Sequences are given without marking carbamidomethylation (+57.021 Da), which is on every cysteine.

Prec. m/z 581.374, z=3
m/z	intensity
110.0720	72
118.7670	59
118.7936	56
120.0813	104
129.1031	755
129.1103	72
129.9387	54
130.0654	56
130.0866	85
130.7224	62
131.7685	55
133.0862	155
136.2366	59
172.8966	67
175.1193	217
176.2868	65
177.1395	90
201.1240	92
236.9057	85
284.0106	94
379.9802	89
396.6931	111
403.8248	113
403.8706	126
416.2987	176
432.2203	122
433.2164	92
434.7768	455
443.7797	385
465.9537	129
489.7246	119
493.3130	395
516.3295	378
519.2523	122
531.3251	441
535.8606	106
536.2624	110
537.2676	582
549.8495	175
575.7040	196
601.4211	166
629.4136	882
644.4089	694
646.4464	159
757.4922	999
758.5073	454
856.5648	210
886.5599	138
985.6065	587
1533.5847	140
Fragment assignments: y1 at 175.1193, y3 at 416.2987, y4 at 531.3251, y5 at 644.4089, y6 at 757.4922, y7 at 856.5648, b4 at 516.3295, b5 at 629.4136, b7++ at 443.7797, b8++ at 493.3130, b7-H2O++ at 434.7768, a5 at 601.4211, parent-NH3+++ at 575.7040, imm(F) at 120.0813
Suggested sequence: RLVFLKEVLLDIKR (prob. 99%)
Modifications: none | Chemical formula: C82H144N22O19 | Theoretical neutral mass: 1741.0978 Da | Bond coverage: 8 of 13 | Source protein: Protein kinase C and casein kinase substrate in neurons protein 1 (PACSIN1, Q9BY11) | Protein positions: 241-254 | Species: Homo sapiens | Precursor neutral mass: 1741.100 Da | Stretches of unproven order: R1-F4, K6-E7, I12-K13

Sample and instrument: Species sampled: Homo sapiens. For digestion, trypsin was used. Fragmentation technique: HCD.